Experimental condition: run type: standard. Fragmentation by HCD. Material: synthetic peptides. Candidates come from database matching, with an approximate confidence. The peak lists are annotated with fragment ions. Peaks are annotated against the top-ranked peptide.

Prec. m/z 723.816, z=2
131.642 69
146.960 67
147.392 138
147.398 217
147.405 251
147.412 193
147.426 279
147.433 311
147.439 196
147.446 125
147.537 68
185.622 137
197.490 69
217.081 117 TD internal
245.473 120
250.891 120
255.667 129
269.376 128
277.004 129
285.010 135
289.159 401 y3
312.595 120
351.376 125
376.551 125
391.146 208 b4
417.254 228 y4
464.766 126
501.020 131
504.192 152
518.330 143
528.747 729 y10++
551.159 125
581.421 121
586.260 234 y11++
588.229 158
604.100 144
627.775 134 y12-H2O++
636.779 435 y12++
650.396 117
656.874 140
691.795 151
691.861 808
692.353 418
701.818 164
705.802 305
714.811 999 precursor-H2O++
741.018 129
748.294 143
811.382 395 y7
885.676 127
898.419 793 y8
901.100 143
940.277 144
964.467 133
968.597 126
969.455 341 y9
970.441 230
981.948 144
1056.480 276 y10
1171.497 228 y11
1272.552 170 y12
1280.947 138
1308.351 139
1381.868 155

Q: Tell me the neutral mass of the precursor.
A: By the relation M = (m/z − 1.00728) × 2, M is 1445.617 Da.

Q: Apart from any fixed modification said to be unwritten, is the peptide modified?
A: Yes, the peptide carries carbamidomethylation on C9.

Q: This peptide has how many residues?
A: Its length is 14 residues.

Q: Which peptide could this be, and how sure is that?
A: SSTDSASSC(+57.02)FKGGR, 99%